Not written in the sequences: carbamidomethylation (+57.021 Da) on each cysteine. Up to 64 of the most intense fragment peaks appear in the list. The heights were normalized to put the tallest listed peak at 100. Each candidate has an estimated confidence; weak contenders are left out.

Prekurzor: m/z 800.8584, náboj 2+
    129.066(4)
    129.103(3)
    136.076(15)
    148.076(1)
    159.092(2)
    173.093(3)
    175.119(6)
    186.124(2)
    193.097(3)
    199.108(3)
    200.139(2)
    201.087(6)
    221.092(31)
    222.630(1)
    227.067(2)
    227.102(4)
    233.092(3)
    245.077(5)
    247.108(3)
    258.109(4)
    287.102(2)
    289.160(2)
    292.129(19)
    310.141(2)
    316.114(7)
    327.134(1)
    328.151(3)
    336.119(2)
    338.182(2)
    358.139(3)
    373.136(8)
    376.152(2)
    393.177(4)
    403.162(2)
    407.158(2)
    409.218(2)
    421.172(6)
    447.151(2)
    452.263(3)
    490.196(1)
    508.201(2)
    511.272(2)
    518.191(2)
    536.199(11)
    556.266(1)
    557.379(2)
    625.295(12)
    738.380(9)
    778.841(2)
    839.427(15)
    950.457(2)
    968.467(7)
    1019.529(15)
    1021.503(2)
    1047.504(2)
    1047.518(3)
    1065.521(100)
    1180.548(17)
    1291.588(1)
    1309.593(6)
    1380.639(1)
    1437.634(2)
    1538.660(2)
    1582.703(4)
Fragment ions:
175.119	y1 +R
338.182	y2 +Y
409.218	y3 +A
625.295	y5 +DT
738.380	y6 +I
839.427	y7 +T
968.467	y8 +E
1065.521	y9 +P
1180.548	y10 +D
1309.593	y11 +E
1380.639	y12 +A
221.092	b2 +YG
292.129	b3 +A
421.172	b4 +E
536.199	b5 +D
950.457	y8-H2O
1047.504	y9-H2O
1291.588	y11-H2O
403.162	b4-H2O
518.191	b5-H2O
193.097	a2
393.177	a4
508.201	a5
129.066	internal GA
173.093	internal TA
199.108	internal PE-CO
201.087	internal AE
227.067	internal ED-H2O
227.102	internal PE
245.077	internal ED
258.109	internal GAE
310.141	internal PET-H2O
316.114	internal AED
328.151	internal PET
373.136	internal GAED
556.266	internal PETID
136.076	imm. Y
Proposed peptide: YGAEDPETIDTAYR [firm]
PTMs: none | Error: -1.9 ppm | Matched intensity: 83% | Bond coverage: 11 of 13 | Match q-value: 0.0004 | Protein: Alanine--tRNA ligase (ALA1, A0A2J8DPF8) | Species: Verticillium dahliae | Neutral mass: 1599.702 Da | Residues whose order the peaks leave open: Y1-G2, D10-T11

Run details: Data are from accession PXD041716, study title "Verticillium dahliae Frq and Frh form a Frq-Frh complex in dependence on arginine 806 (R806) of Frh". Sample species: Verticillium dahliae JR2. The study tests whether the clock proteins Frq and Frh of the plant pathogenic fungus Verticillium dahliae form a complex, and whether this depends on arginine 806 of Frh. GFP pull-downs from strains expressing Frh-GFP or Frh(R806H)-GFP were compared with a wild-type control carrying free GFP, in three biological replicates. The sample: strain: JR2; material: mycelium; medium: simulated xylem medium; time: 2 days; extract: GFP pull-down eluate. Peptides were generated by digestion with trypsin. Acquired on Q Exactive HF. Fragments with a clear isotope pattern were recalculated as singly charged ions.